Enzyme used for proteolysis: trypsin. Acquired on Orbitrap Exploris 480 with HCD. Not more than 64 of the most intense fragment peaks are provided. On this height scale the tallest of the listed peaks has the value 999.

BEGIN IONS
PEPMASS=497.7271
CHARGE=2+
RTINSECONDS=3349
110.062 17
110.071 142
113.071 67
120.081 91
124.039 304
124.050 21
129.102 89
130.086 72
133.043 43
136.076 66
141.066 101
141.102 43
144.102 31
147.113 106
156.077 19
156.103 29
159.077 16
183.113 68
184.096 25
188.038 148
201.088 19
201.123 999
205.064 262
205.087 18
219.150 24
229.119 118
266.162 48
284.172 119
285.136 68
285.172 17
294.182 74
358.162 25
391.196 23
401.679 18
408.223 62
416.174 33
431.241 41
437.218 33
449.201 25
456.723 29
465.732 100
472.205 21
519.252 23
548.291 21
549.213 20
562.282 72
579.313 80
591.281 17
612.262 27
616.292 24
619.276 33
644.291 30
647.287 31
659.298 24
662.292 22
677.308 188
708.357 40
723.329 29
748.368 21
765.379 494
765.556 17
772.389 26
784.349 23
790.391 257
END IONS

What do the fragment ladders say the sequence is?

Neutral precursor mass: 993.440 Da, from m/z 497.7271 at charge 2+.

We read the y series from the C-terminus, starting from water plus a proton (19.018):
y1 147.113: +128.095 = K
y2 284.172: +137.059 = H
y3 431.241: +147.069 = F
y4 562.282: +131.041 = M
y5 677.308: +115.026 = D
y6 790.391: +113.083 = L/I
What is left from the last y ion to MH+: 204.06 = a mass that would fit G + M(+15.99)

These steps get as far as <gap 204.06>LDMFHK, leaving the gaps open. Mass does not tell L from I, so L stands for either.

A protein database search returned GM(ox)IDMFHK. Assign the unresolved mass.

204.06 = GM(ox) (calculated 204.057)
The whole peptide comes to 993.441 Da, against 993.440 measured.

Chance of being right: 99%
Assignments:
  205.064 b2
  790.391 y6
  677.308 y5
  110.071 immonium H
  284.172 y2
  147.113 y1
  141.066 b2-CH4SO
  465.732 precursor-CH4SO^2+
  120.081 immonium F
  129.102 y1-H2O
  130.086 y1-NH3
  562.282 y4
  266.162 y2-H2O
  431.241 y3
  416.174 internal MFH
  647.287 b6-CH4SO
  659.298 y5-H2O
  784.349 b7-CH4SO